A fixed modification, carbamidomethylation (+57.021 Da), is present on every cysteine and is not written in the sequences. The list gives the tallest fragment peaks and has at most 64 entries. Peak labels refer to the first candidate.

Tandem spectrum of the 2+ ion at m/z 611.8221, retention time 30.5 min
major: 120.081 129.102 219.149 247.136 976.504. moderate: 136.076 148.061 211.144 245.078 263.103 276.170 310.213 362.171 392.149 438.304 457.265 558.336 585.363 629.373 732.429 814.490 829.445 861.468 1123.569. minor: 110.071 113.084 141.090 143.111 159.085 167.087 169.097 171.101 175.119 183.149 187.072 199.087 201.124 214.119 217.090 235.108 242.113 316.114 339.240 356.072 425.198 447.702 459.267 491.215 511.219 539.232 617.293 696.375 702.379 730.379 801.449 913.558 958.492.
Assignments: 148.061: y1; 457.265: y4; 585.363: y5; 732.429: y6; 861.468: y7; 1123.569: y9; 362.171: b3; 491.215: b4; 976.504: b8; 958.492: b8-H2O; 219.149: a2; 183.149: internal PL-CO; 211.144: internal PL; 235.108: internal FD-CO; 245.078: internal DE; 263.103: internal FD; 276.170: internal FK; 310.213: internal PLV; 339.240: internal KPL; 438.304: internal KPLV; 120.081: imm F
Possible peptides:
1. VFDEFKPLVE | very strong, 99%
Mods: none; Elemental formula: C59H87N11O17; Calculated monoisotopic mass: 1221.6281 Da; Bond coverage: 7 of 9; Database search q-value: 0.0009; Observed mass: 1221.630 Da; Order taken from the database: F2-D3, P7-L8

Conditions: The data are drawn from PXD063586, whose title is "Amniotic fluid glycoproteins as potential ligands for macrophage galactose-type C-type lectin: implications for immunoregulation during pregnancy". The sample derives from Homo sapiens. The sample: material: amniotic fluid. The proteins were cleaved with trypsin. The data come from Orbitrap Exploris 480.